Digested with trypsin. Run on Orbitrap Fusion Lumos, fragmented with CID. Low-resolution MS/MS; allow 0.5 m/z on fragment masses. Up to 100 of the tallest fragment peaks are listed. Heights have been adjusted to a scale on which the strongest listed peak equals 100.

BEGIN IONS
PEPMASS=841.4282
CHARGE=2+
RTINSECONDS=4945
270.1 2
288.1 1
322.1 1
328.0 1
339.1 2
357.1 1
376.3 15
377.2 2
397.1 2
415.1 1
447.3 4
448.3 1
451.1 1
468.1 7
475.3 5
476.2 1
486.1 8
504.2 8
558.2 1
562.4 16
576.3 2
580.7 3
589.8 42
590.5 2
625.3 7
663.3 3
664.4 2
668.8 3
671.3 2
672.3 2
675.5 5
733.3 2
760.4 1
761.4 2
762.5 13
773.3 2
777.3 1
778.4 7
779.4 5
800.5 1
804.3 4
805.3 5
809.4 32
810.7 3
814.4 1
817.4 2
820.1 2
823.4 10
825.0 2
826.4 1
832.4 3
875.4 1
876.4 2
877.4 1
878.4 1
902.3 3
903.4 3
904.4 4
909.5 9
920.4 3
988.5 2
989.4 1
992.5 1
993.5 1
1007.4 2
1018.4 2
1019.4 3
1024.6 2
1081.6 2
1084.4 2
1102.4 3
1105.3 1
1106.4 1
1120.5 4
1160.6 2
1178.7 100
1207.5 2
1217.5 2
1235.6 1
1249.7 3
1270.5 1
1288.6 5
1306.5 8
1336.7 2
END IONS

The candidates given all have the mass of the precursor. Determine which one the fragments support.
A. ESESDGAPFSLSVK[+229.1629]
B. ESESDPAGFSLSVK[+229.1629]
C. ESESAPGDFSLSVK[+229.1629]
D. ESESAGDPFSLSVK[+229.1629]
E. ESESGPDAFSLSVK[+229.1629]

Candidate C: ESESAPGDFSLSVK[+229.1629].

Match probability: 0.99
Fragment assignments: y1 = 376.3, y1+i = 377.2, y2 = 475.3, b5-H2O = 486.1, b5 = 504.2, y3 = 562.4, y9(2+) = 589.8, y10(2+) = 625.3, y11(2+) = 668.8, y4 = 675.5, y12(2+) = 733.3, y5 = 762.5, b8 = 773.3, precursor-H2O(2+) = 832.4, b9-H2O = 902.3, y6 = 909.5, b9 = 920.4, y8 = 1081.6, b11 = 1120.5, y9-H2O = 1160.6, y9 = 1178.7, b12 = 1207.5, y10 = 1249.7, b13-H2O = 1288.6, b13 = 1306.5